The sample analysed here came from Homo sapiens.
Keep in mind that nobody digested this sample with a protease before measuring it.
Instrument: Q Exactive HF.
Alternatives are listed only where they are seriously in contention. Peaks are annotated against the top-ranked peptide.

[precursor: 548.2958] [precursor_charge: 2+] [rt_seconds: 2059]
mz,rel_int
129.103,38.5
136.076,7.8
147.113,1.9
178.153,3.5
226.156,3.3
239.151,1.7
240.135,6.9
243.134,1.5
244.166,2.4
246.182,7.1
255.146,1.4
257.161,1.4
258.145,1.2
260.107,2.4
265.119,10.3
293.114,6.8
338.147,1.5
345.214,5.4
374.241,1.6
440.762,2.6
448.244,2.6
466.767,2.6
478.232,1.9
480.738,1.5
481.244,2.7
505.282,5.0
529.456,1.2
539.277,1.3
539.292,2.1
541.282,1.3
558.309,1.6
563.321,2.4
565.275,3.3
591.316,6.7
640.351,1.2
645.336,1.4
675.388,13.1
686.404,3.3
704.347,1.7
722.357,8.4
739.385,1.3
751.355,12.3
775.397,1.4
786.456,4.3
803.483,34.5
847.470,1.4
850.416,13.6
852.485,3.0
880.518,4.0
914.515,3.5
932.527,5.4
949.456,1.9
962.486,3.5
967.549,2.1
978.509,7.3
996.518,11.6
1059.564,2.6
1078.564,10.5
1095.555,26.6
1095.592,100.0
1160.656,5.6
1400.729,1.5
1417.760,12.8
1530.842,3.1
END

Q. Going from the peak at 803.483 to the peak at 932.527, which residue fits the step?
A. The residue mass of glutamate (E) is 129.043, which matches the gap of 129.044.

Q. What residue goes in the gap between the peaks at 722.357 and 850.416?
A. Observed difference: 128.059. Matching residue: glutamine (Q). Residue mass: 128.059.

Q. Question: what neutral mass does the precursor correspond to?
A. With 1.00728 as the proton mass, (m/z − 1.00728) × 2 = 1094.577 Da.

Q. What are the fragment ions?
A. y2 +KV (246.182) | y3 +Q (374.241) | y4 +M (505.282) | y6 +GI (675.388) | y7 +K (803.483) | y8 +E (932.527) | y8(2+) (466.767) | b2 +YE (293.114) | b4 +KG (478.232) | b5 +I (591.316) | b6 +M (722.357) | b7 +Q (850.416) | b8 +K (978.509) | y7-NH3 (786.456) | y8-H2O (914.515) | b6-H2O (704.347) | b8-NH3(2+) (481.244) | a2 (265.119) | a5 (563.321) | prec-H2O(2+) (539.292) | prec (1095.592) | Y immonium (136.076)

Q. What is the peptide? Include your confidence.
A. YEKGIMQKV (firm, 99%)

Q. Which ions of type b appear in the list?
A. b2, b4, b5, b6, b7 and b8.

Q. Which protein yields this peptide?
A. ETS translocation variant 4 (ETV4, P43268), residues 403 to 411; it is shared, with other genes numbering 2.

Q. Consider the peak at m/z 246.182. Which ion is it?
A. m/z 246.182 is labelled y2, which refers to the last 2 residues (KV), charge 1+.

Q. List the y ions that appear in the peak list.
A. y2, y3, y4, y6, y7 and y8.